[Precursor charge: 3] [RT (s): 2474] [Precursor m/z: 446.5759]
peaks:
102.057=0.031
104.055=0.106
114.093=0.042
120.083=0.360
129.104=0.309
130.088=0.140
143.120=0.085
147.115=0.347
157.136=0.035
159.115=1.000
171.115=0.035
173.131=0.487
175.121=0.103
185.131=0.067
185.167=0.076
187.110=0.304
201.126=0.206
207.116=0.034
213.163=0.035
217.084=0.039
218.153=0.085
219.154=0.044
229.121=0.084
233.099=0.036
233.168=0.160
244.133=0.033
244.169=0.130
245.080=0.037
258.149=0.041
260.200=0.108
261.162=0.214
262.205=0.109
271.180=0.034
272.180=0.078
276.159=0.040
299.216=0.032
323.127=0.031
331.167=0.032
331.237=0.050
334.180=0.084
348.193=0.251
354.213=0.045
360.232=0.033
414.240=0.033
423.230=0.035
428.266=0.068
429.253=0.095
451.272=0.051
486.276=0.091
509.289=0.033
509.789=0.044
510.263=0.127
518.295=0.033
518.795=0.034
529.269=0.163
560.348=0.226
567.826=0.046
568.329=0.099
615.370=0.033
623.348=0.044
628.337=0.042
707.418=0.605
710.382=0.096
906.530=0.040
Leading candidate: KAVDDVSLSFEK (near certain, 99%)
Mods: none; Molecular formula: C59H96N14O21; Theoretical neutral mass: 1336.6874 Da; Mass error: +13.8 ppm; Bonds covered: 9 of 11; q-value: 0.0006; Organism: Carnobacterium maltaromaticum; Order not fixed by the main ion series: K1-V3
Peaks accounted for:
y1: 147.115
y2: 276.159
y3: 423.230
y4: 510.263
y5: 623.348
y6: 710.382
b3: 299.216
b4: 414.240
b5: 529.269
b6: 628.337
y1-18: 129.104
y1-17: 130.088
y2-18: 258.149
E immonium: 102.057
F immonium: 120.083

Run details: Conditions of this sample: material: bacterial cells; medium: meat simulation medium; time: exponential growth phase. Digestion enzyme: trypsin. For these measurements the instrument was Q Exactive HF-X and fragmentation was done by HCD.